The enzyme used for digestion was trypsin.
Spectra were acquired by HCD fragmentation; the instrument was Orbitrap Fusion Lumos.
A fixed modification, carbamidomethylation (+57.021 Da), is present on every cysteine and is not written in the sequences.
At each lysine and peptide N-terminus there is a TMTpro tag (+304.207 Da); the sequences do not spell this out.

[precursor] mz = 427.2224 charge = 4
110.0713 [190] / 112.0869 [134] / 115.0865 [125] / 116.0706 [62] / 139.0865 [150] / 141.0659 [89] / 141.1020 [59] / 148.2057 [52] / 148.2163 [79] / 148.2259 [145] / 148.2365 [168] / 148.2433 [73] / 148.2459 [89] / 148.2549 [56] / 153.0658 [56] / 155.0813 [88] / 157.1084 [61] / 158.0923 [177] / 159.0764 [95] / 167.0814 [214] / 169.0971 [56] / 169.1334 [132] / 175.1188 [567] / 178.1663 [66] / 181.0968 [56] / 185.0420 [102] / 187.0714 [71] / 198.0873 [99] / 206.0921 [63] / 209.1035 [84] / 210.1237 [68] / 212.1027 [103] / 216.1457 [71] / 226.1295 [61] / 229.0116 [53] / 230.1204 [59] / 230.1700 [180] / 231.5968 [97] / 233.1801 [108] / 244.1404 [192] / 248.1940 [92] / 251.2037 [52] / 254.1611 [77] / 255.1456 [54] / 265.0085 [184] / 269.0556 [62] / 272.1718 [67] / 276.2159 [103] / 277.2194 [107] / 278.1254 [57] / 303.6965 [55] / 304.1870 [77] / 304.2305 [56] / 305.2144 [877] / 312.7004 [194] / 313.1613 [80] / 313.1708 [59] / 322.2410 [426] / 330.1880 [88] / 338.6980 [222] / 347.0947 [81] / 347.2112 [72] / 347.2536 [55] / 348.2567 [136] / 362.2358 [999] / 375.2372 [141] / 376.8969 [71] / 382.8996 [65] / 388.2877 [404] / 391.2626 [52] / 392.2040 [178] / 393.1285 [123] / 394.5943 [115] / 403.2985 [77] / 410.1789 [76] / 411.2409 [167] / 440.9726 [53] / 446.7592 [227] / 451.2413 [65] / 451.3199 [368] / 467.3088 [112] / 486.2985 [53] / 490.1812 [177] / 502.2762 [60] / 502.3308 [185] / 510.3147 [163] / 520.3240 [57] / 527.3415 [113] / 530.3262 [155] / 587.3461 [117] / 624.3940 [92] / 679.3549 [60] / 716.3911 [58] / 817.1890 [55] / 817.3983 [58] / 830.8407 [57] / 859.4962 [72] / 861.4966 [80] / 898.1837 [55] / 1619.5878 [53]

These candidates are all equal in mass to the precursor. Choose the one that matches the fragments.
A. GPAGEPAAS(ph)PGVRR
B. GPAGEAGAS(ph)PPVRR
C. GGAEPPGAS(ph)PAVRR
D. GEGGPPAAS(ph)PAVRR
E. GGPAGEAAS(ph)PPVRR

Select B (GPAGEAGAS(ph)PPVRR). The counts of b and y ions that match are 5 for A, 8 for B, 3 for C, 2 for D and 6 for E.

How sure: very strong
Peak labels:
ion	m/z
R-NH3 immonium	112.0869
y1-H2O	157.1084
y1-NH3	158.0923
y1	175.1188
y5-NH3²⁺	304.1870
intact tag	305.2144
y5²⁺	312.7004
y6-H3PO4²⁺	347.2112
b1	362.2358
y8-H3PO4²⁺	411.2409
y9-H3PO4²⁺	446.7592
a3	502.3308
y4-NH3	510.3147
y4	527.3415
b3	530.3262
b4	587.3461
y5	624.3940
b5	716.3911